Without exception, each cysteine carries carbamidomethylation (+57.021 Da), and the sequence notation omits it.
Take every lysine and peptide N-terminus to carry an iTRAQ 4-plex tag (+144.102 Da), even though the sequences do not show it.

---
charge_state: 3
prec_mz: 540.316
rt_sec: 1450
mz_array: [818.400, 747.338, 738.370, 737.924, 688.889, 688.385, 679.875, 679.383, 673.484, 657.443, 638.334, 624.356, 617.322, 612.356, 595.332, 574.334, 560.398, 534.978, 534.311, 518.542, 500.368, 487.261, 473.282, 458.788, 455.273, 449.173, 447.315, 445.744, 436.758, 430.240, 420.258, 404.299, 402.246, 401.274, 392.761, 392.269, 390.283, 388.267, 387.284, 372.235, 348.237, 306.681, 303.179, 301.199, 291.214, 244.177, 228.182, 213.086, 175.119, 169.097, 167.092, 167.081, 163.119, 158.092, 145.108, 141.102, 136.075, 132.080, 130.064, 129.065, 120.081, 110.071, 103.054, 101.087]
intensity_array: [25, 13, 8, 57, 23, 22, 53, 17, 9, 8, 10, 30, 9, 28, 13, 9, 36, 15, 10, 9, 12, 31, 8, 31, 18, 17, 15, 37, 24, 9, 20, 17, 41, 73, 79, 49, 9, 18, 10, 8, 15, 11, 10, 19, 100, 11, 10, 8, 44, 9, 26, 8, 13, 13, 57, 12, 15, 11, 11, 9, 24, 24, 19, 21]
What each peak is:
175.119  y(1)+ +R
447.315  y(2)+ +K
560.398  y(3)+ +L
673.484  y(4)+ +I
401.274  y(5)++ +Q
458.788  y(6)++ +D
624.356  y(9)++ +TTE
688.385  y(10)++ +Q
244.177  b(1)+ +V
372.235  b(2)+ +Q
473.282  b(3)+ +T
574.334  b(4)+ +T
818.400  b(6)+ +ED
158.092  y(1)-NH3+
392.761  y(5)-NH3++
679.383  y(10)-H2O++
679.875  y(10)-NH3++
455.273  b(3)-H2O+
534.311  precursor-H2O+++
145.108  whole tag
688.889  y(10)++ isotope
Candidates: {"VQTTEDQILKR": "99%"}
Mods: only the fixed ones
Chemical formula: C64[13C]6H123N19[15N]2O22
Monoisotopic mass: 1617.9294 Da
Intensity explained: 41%
Backbone bonds with an ion: 10 of 10
Protein's organism: Homo sapiens
Termini: one end was not made by the enzyme
Order not shown by the fragments: none

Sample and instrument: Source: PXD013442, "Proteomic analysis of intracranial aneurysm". Species of origin: Homo sapiens. Recorded for this sample: material: brain vessel tissue; groups in itraq mix: control and three intracranial aneurysm subgroups (pooled). Protease: trypsin. Instrument: LTQ Orbitrap; fragmentation: HCD.